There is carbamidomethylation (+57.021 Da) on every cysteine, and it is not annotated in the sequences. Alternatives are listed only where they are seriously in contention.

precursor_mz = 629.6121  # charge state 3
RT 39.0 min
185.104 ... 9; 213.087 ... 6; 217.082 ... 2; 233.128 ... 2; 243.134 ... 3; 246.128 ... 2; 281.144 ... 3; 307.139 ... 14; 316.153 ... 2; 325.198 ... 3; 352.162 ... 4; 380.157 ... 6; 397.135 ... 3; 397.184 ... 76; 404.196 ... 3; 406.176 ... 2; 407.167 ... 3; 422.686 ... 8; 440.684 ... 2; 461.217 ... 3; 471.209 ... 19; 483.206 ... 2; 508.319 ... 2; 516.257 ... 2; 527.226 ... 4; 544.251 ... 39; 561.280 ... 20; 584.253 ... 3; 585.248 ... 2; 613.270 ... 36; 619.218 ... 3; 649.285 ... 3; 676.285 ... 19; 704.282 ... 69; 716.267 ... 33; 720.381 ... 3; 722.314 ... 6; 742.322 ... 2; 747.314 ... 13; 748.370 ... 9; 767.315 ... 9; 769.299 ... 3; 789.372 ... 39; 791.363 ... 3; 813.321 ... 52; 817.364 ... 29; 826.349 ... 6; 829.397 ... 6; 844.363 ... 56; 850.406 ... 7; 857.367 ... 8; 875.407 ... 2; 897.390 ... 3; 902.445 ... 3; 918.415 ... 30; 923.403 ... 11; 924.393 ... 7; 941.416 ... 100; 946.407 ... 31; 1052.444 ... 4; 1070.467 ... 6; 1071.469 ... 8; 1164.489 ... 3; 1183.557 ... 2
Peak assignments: nothing assigned
Candidate: not identified

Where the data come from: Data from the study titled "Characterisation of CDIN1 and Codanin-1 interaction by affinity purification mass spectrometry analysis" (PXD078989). The biological source of the sample is Homo sapiens. Sample conditions: strain: HUDEP-2. The proteins were cleaved with trypsin. Data were collected with HCD fragmentation on Q Exactive.